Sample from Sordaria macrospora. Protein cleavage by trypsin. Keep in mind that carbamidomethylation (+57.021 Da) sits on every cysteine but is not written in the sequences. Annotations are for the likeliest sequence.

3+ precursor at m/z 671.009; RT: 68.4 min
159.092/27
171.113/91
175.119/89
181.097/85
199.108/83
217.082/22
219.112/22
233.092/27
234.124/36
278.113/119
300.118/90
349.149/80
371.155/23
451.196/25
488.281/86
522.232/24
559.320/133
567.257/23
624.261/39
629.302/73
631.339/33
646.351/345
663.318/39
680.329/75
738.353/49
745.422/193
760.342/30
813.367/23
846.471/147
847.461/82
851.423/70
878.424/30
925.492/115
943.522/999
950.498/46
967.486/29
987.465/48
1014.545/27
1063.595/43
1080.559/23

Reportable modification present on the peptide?
The answer is no.

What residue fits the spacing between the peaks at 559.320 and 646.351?
The distance between the peaks is 87.031, which fits the residue mass of serine (S), 87.032.

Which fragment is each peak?
y9 (943.522); y6 (646.351); y7 (745.422); y8 (846.471); y5 (559.320); b2 (278.113); y9-H2O (925.492); int PT-CO (171.113); y1 (175.119); y4 (488.281); int PT-H2O (181.097); int PT (199.108); b3 (349.149); b6 (680.329); b6-NH3 (663.318); y10 (1014.545); b5 (567.257); int AF (219.112); int SE (217.082)

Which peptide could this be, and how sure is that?
YNAFALSETAPTVSAAIER, 0.99